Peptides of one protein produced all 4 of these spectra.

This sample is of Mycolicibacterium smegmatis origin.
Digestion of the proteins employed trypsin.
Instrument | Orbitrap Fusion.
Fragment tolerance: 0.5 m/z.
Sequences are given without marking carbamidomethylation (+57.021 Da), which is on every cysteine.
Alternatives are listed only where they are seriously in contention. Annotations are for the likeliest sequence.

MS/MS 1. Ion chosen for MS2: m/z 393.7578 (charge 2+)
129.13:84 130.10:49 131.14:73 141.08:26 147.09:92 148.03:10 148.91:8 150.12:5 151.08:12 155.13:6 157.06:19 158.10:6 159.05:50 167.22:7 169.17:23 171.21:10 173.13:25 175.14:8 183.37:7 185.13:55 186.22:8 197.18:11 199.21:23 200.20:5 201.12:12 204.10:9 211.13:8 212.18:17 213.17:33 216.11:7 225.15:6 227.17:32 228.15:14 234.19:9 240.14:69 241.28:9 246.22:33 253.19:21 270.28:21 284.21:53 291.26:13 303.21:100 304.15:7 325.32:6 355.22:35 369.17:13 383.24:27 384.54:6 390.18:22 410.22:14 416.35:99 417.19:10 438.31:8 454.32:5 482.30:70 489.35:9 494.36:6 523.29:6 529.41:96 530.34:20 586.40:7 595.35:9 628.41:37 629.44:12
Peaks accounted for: 129.13 y1-H2O+, 131.14 a2+, 141.08 b2-H2O+, 147.09 y1+, 159.05 b2+, 240.14 b3-H2O+, 246.22 y2+, 303.21 y3+, 416.35 y4+, 417.19 y4+ iso1, 523.29 b6-H2O+, 529.41 y5+, 530.34 y5+ iso1, 628.41 y6+, 629.44 y6+ iso1
Matches:
* GTVLLGVK	very high, 99%

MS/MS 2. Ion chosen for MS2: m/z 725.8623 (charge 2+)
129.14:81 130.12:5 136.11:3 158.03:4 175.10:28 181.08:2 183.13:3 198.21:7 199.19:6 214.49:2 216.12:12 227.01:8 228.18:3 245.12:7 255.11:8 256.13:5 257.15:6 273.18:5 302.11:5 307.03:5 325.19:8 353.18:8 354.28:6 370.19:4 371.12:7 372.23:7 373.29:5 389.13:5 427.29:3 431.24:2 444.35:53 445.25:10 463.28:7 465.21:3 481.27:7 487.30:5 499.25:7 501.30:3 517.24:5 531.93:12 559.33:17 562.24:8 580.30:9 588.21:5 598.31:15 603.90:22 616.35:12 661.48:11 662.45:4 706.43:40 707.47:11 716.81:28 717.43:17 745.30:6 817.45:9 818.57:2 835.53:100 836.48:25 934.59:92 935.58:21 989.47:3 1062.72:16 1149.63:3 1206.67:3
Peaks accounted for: 175.10 y1+, 245.12 b2+, 257.15 y2-NH3+, 302.11 b3+, 371.12 b4-H2O+, 389.13 b4+, 427.29 y4-NH3+, 444.35 y4+, 445.25 y4+ iso1, 499.25 b5-H2O+, 517.24 b5+, 531.93 y9++, 559.33 y5+, 598.31 b6-H2O+, 603.90 y11++, 616.35 b6+, 661.48 y12++, 706.43 y6+, 707.47 y6+ iso1, 716.81 p-H2O++, 745.30 b7+, 817.45 y7-H2O+, 818.57 y7-H2O+ iso1, 835.53 y7+, 836.48 y7+ iso1, 934.59 y8+, 935.58 y8+ iso1, 989.47 b9-H2O+, 1062.72 y9+, 1206.67 y11+
Matches:
* EDGSKVEFDAVVR	very high, 99%

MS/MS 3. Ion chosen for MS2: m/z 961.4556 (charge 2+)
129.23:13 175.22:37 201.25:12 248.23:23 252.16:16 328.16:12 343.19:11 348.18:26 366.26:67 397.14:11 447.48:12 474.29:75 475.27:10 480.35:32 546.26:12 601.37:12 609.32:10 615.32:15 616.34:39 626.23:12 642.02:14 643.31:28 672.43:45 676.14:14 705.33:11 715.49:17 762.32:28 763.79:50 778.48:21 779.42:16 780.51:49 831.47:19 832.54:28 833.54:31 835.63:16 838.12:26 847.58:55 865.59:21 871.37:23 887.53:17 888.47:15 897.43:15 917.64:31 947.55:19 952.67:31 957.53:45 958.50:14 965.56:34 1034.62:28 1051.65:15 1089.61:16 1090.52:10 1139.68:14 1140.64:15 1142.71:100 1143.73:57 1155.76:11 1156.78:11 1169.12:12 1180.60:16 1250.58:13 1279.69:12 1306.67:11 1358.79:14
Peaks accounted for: 129.23 y1-H2O+, 201.25 a2+, 248.23 y2+, 348.18 b3-H2O+, 366.26 b3+, 474.29 y4+, 475.27 y4+ iso1, 480.35 b4+, 615.32 a5+, 626.23 b5-NH3+, 643.31 b5+, 672.43 y6+, 838.12 b14++, 847.58 y14++, 871.37 b7+, 952.67 p-H2O++, 1051.65 y9+, 1180.60 y10+, 1250.58 b10+, 1279.69 y11+
Matches:
* DIHNYVEQNHPTPETK	very high, 99%

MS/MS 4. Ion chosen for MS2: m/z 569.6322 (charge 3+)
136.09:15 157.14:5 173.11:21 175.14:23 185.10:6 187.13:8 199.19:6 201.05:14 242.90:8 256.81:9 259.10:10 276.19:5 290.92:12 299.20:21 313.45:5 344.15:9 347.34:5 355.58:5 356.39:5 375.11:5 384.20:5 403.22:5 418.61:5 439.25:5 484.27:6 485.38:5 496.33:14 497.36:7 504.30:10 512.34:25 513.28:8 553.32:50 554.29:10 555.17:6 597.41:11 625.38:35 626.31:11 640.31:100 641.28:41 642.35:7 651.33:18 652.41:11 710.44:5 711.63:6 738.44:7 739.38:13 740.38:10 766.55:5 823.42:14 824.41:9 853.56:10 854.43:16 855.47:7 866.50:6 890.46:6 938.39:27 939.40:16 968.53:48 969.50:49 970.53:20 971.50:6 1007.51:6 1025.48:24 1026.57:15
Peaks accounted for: 136.09 Y immonium, 157.14 y1-H2O+, 175.14 y1+, 256.81 b4++, 259.10 y2-NH3+, 276.19 y2+, 313.45 b5++, 384.20 b3+, 439.25 y3+, 496.33 y4+, 512.34 b4+, 513.28 b4+ iso1, 553.32 y5+, 554.29 y5+ iso1, 597.41 a5+ or b11-H2O++, 625.38 b5+, 626.31 b5+ iso1, 640.31 y6+, 641.28 y6+ iso1, 738.44 b6+, 739.38 y7+, 853.56 b7+, 854.43 y8+, 855.47 y8+ iso1, 968.53 b8+, 969.50 y9+, 970.53 y9+ iso1
Matches:
* LRNQLLDDVSGGYTR	very high, 99%

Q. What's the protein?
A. Aconitate hydratase A (acnA, A0QX20).

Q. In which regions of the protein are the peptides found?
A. DIHNYVEQNHPTPETK (395-410), LRNQLLDDVSGGYTR (770-784), GTVLLGVK (830-837), EDGSKVEFDAVVR (903-915).

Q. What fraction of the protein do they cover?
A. The peptides cover 52 of the 943 residues, i.e. 6%.